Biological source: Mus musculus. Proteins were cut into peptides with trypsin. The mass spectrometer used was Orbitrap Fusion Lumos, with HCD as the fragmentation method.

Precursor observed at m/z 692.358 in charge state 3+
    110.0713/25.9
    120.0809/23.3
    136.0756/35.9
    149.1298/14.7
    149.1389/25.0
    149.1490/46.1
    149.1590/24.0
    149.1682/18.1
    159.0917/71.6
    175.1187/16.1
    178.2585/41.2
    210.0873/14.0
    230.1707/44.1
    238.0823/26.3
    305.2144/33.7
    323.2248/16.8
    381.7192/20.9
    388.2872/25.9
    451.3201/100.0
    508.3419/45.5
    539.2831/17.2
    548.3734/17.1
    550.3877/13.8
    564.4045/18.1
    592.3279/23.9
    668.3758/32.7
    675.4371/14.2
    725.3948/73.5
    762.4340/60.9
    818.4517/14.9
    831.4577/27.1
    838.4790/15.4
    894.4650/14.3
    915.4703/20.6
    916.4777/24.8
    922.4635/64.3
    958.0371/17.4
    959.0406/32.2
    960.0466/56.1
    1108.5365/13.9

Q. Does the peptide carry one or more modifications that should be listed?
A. Yes - a TMTpro tag on the N-terminus, carbamidomethylation on C6, carbamidomethylation on C11 and a TMTpro tag on K13.

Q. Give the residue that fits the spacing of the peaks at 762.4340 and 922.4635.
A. Delta = 160.0295; match: cysteine (C) with carbamidomethylation (residue mass 160.0306).

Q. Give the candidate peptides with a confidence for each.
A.
* (tmtpro)-DATVAC(cam)WELGC(cam)GK(tmtpro) - 0.99

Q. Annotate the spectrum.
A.
  451.3201 y1+
  508.3419 y2+
  668.3758 y3+
  725.3948 y4+
  838.4790 y5+
  592.3279 b3+
  762.4340 b5+
  922.4635 b6+
  1108.5365 b7+
  894.4650 a6+
  159.0917 imm(W)
  305.2144 whole tag

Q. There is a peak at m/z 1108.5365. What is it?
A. m/z 1108.5365 represents b7+, namely the first 7 residues (DATVACW), charge 1+.